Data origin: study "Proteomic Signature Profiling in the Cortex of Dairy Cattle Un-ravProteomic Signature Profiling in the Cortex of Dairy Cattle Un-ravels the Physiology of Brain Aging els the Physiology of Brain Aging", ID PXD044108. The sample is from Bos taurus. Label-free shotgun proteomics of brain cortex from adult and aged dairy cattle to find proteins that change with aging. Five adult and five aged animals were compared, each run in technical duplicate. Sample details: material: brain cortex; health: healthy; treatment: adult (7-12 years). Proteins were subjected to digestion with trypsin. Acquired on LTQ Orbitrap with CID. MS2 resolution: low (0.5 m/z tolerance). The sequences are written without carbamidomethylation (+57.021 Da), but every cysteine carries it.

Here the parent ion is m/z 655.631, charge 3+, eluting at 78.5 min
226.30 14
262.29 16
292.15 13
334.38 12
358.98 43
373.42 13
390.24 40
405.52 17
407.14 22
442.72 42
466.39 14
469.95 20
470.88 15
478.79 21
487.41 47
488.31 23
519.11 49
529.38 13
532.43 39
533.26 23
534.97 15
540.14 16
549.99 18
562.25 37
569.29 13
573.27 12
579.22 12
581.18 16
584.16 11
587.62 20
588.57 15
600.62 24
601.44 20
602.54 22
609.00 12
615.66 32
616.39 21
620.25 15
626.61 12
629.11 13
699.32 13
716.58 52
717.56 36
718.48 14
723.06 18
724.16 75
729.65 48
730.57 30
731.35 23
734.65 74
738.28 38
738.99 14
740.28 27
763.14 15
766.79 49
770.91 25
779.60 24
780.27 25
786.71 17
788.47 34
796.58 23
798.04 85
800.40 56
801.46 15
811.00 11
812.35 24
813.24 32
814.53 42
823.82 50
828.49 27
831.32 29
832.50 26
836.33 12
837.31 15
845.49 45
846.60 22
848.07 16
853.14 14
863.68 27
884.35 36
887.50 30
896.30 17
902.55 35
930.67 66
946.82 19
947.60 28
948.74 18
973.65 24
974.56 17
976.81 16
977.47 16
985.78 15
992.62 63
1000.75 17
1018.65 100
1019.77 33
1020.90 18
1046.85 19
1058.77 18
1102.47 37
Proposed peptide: (ac)-MKPAMETAAEENTEQSR [99%]
Elemental formula: C78H129N23O32S2; Intensity explained: 23%; Bond coverage: 9 of 16; From protein: Glycoprotein M6B (GPM6B, A0A3Q1MJ56); Location: 1-17; Measured neutral mass: 1963.871 Da
Explained peaks: 262.29: y_2, 390.24: y_3, 487.41: b_9 2+, 519.11: y_4, 532.43: y_9 2+, 616.39: b_11 2+, 620.25: y_5, 724.16: b_13 2+, 734.65: y_6, 788.47: b_14 2+, 831.32: b_7, 896.30: b_16 2+ or y_16 2+, 902.55: b_8, 973.65: b_9, 974.56: b_9 M+1, 992.62: y_8, 1102.47: b_10